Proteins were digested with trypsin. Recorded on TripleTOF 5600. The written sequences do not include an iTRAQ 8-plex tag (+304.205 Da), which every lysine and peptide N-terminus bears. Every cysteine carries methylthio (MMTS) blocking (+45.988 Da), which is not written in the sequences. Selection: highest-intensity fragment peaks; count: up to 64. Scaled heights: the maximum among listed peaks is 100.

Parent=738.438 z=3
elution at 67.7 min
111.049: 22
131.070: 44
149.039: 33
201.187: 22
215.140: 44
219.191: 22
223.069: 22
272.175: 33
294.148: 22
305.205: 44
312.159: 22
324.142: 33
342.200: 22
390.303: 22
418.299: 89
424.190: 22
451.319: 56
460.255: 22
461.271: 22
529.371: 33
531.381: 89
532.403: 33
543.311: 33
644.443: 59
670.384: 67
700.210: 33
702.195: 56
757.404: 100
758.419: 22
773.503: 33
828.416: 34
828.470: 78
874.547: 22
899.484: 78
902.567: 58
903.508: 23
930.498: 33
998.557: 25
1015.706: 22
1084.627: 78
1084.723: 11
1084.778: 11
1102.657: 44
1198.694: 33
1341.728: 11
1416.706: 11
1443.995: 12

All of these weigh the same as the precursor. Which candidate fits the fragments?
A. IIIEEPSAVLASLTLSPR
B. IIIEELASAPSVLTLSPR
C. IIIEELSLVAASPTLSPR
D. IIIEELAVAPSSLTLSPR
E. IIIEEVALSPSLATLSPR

IIIEELSLVAASPTLSPR, choice C. b and y ions matched: 5 for A, 6 for B, 11 for C, 6 for D and 5 for E.

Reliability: 99%
Fragment matches:
272.175	y(2)+
390.303	a(1)+
418.299	b(1)+
531.381	b(2)+
670.384	y(6)+
773.503	b(4)+
828.470	y(8)+
899.484	y(9)+
902.567	b(5)+
998.557	y(10)+
1102.657	b(7)+
1198.694	y(12)+